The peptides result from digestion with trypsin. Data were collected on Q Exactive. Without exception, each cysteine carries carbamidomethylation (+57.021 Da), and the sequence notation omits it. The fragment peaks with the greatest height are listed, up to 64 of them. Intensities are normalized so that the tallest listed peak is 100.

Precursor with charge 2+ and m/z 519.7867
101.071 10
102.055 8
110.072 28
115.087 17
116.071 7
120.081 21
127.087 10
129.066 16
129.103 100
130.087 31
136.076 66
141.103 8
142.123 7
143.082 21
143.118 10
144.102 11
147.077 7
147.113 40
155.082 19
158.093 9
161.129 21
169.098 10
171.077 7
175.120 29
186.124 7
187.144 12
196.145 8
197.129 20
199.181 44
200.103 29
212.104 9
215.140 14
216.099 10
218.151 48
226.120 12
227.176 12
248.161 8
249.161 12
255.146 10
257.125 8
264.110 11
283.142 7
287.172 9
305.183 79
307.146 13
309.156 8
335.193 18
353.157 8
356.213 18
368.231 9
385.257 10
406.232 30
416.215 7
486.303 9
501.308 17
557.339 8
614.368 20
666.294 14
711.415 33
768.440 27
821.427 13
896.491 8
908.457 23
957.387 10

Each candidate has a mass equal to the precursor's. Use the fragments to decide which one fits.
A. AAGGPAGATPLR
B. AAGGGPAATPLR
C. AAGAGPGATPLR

AAGAGPGATPLR, choice C. Matches among the b and y ions: 9 for A, 8 for B and 11 for C.

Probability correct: 99%
Peak annotations: 115.087 a2; 143.082 b2; 158.093 y1-NH3; 175.120 y1; 200.103 b3; 212.104 int. GPG; 226.120 int. AGP; 257.125 int. AGAG; 283.142 int. GAGP; 356.213 y7^2; 368.231 y3-NH3; 385.257 y3; 486.303 y4; 557.339 y5; 614.368 y6; 711.415 y7; 768.440 y8; 896.491 y10